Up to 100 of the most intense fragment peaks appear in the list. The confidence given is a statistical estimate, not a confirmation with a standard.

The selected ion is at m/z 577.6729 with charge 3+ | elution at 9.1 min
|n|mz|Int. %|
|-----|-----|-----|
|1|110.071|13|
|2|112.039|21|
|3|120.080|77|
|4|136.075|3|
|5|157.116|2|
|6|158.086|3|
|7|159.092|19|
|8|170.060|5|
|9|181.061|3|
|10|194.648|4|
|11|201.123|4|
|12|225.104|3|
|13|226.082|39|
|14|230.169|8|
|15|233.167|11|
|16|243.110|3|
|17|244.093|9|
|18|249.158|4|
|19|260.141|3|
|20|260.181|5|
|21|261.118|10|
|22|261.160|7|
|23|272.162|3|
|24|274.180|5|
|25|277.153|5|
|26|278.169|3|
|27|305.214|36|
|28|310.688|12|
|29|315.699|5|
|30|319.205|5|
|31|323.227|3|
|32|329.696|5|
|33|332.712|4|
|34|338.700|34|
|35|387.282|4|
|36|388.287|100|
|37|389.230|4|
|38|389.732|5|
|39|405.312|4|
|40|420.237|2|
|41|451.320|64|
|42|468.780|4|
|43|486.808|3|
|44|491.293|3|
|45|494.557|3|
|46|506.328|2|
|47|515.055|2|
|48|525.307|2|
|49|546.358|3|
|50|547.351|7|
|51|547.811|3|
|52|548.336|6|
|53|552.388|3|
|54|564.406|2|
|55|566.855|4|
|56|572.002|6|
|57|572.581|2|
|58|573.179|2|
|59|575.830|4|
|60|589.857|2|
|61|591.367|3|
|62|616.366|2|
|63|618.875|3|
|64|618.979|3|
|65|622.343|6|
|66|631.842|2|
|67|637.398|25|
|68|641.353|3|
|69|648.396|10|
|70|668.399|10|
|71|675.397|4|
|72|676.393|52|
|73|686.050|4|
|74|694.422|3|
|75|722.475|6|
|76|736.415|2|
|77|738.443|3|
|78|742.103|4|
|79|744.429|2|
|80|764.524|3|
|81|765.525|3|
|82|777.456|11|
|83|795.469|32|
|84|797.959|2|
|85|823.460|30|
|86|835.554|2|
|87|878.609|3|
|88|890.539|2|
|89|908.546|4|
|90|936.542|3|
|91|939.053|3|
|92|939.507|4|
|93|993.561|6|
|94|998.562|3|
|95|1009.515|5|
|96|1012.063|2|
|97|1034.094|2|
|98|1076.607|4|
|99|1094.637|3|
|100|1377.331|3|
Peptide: [Acetyl]-SNK[TMTpro]FLGTWK[TMTpro] - secure
PTMs: acetylation on the N-terminus, a TMTpro tag on K3 and a TMTpro tag on K9
Theoretical neutral mass: 1730.0012 Da
Error: -2.5 ppm
Bond coverage: 7 of 8
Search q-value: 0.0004
Protein's organism: Homo sapiens
Neutral mass: 1729.997 Da
Order not shown by the fragments: S1-N2
Fragment annotation: Imm-F = 120.080 | y1 = 451.320 | b3 = 676.393 | b2-18 = 226.082 | cleaved tag = 305.214 | b3^2+ = 338.700 | y4 = 795.469 | b4 = 823.460 | y2 = 637.398 | Imm-W = 159.092 | y2-17^2+ = 310.688 | y4-18 = 777.456 | a3 = 648.396 | b2 = 244.093 | int FL = 261.160 | int NK[TMTpro] = 547.351 | parent-17^3+ = 572.002 | b6 = 993.561 | y2^2+ = 319.205 | b3-18^2+ = 329.696 | y5 = 908.546 | b7-18 = 1076.607 | y4-18^2+ = 389.230 | b5^2+ = 468.780 | b5 = 936.542 | int NK[TMTpro]F = 694.422 | y3 = 738.443 | int LGT = 272.162 | b7^2+ = 547.811 | b8-18^2+ = 631.842 | y5-18 = 890.539

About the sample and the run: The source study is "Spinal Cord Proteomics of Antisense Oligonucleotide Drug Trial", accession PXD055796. This sample is of Homo sapiens origin. Experimental condition: run type: fraction series; material: spinal cord tissue; extract: high-pH reversed-phase peptide fraction; fraction: 28. Digestion protease: trypsin. The spectra come from Orbitrap Astral, and fragmentation was by HCD.